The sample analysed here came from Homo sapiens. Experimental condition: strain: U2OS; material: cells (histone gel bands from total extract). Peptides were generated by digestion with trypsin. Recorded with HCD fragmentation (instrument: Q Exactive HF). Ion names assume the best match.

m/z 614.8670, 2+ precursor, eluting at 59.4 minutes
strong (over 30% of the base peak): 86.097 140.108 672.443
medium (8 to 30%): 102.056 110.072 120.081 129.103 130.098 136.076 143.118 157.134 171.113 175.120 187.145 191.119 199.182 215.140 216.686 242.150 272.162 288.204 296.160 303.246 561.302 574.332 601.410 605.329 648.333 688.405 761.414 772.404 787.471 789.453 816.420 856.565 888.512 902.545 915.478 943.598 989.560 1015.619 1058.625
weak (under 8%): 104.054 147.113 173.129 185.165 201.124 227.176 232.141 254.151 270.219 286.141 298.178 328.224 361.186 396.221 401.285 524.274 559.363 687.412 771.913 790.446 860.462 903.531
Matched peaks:
ion	m/z
y1 +R	175.120
y2 +L	288.204
y3 +I	401.285
y5 +SL	601.410
y6 +A	672.443
y7 +K(+56.03)	856.565
y8 +S	943.598
y9 +D	1058.625
b2 +GL	171.113
b3 +D	286.141
a2	143.118
int(ASL-H2O)	254.151
int(ASL)	272.162
imm. L/I	86.097
Proposed peptide: GLDSK(+56.03)ASLILR
Chance of being right: 0.90
Elemental formula: C54H97N15O17; Calculated monoisotopic mass: 1227.7187 Da; Precursor mass error: +0.6 ppm; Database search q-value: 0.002; Source protein: Integrin alpha-6 (ITGA6, P23229); Protein positions: 982-992; Taxon: Homo sapiens; Precursor neutral mass: 1227.719 Da; Order not shown by the fragments: G1-L2, S7-L8